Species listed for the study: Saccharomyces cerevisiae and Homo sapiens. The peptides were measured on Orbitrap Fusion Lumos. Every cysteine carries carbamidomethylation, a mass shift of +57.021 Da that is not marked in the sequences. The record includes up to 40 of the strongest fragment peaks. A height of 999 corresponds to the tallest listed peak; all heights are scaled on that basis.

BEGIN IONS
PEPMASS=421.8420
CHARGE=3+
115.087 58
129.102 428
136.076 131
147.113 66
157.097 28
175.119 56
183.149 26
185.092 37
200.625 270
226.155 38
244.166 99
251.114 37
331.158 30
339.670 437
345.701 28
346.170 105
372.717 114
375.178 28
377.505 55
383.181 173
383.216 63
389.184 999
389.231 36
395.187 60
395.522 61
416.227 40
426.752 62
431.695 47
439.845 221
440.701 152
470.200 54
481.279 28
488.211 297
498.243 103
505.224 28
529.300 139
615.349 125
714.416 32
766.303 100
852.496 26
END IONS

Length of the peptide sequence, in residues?
The peptide has 9 residues.

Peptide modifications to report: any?
Yes. Modification(s): phosphorylation on S8.

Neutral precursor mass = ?
Subtract 1.00728 from the m/z and multiply the result by 3: 1262.504 Da.

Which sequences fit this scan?
ERSDYDRS[Phospho]R, 99%

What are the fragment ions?
parent-H3PO4+++ (389.184), y5-H3PO4++ (339.670), b4 (488.211), y3-H3PO4++ (200.625), y7-H3PO4++ (440.701), imm Y (136.076), b6 (766.303), y1 (175.119), b4-H2O (470.200)

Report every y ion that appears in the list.
y1.

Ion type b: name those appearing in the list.
b4 and b6.

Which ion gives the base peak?
The ion observed at m/z 389.184 is parent-H3PO4+++. It represents the whole peptide after loss of phosphoric acid.